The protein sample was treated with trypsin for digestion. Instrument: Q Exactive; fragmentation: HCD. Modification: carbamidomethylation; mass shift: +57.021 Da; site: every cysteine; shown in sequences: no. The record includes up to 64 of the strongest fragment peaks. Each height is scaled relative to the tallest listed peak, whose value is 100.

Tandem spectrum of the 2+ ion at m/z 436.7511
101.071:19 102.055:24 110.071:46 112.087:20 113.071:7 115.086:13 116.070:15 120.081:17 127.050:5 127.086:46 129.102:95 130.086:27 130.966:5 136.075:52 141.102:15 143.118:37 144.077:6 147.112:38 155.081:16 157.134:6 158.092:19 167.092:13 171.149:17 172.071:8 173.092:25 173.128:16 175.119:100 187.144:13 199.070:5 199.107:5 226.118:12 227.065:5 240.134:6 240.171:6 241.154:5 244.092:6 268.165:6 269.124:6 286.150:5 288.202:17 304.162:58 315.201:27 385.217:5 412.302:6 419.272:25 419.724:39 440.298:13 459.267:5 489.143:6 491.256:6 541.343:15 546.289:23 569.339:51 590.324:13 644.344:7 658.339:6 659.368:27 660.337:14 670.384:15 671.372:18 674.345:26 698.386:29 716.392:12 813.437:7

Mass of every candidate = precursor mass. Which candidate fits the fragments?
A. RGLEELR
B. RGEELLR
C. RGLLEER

C; RGLLEER. Matched b and y ions per candidate: 6 for A, 5 for B and 8 for C.

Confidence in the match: confident
Fragment annotation: 175.119 [y1], 304.162 [y2], 546.289 [y4], 659.368 [y5], 716.392 [y6], 440.298 [b4], 569.339 [b5], 698.386 [b6], 158.092 [y1-NH3], 286.150 [y2-H2O], 412.302 [a4], 541.343 [a5], 670.384 [a6], 102.055 [imm(E)], 112.087 [imm(R-NH3)]